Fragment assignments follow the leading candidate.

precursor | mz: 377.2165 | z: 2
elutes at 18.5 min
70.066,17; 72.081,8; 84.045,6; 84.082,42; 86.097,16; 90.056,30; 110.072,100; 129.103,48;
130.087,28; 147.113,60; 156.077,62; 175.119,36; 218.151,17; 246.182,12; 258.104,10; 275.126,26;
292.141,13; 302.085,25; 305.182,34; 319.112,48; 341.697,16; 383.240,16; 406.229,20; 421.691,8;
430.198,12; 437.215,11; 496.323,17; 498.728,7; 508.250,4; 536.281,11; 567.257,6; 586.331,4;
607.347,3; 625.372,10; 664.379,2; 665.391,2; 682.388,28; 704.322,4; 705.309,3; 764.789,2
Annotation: y1 (147.113) | y2 (246.182) | y3 (383.240) | y4 (496.323) | y5 (625.372) | y6 (682.388) | y6^2+ (341.697) | b5 (508.250) | y1-H2O (129.103) | y1-NH3 (130.087) | y6-H2O (664.379) | int GEIH (437.215) | immonium V (72.081) | immonium E-H2O (84.045) | immonium K-NH3 (84.082) | immonium L/I (86.097) | immonium H (110.072)
Interpretation: AGEIHVK - high
Chemical formula: C33H56N10O10 | Theoretical neutral mass: 752.4181 Da | Bonds covered: 6 of 6 | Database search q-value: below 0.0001 | Protein: Zinc finger CCCH domain-containing protein 11A (Zc3h11a, Q6NZF1) | Protein positions: 329-335 | Measured neutral mass: 752.418 Da

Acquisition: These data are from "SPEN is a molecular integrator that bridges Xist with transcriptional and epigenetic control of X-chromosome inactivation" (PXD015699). Sample: Mus musculus. Sample details: material: nuclear extract; extract: GFP-trap immunoprecipitate. The protein sample was treated with trypsin for digestion. Spectra were acquired by HCD fragmentation; the instrument was Q Exactive HF-X.